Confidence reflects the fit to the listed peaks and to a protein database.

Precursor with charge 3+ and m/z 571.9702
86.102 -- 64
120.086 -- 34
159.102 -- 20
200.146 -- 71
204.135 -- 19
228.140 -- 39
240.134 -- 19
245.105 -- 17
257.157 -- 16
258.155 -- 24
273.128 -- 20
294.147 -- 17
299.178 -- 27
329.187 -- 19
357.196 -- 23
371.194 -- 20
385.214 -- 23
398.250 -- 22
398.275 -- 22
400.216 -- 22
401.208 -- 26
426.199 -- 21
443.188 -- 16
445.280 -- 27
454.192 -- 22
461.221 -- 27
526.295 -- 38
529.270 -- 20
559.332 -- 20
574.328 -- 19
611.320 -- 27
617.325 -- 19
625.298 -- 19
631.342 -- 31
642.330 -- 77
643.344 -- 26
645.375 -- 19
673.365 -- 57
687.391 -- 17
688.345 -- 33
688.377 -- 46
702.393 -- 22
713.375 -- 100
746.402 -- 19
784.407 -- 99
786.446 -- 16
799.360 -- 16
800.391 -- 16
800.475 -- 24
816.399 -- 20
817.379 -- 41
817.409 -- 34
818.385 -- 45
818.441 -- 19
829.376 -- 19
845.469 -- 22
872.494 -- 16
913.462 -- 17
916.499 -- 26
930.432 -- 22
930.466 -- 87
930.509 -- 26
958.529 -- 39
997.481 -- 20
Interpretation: KAEALEAAIENLNEAK
Certainty: 90%
Modifications: none | Chemical formula: C73H124N20O27 | Error: -3.3 ppm | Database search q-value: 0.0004 | Observed mass: 1712.889 Da
Ions assigned: 574.33 y5+, 817.41 y7+, 329.19 b3+, 400.22 b4+, 257.16 b5++, 713.38 b7+, 357.20 b7++, 784.41 b8+, 800.39 y7-NH3+, 913.46 y8-NH3+

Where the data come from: Organism of origin: Homo sapiens. The sample was digested using trypsin. Instrument: TripleTOF 5600.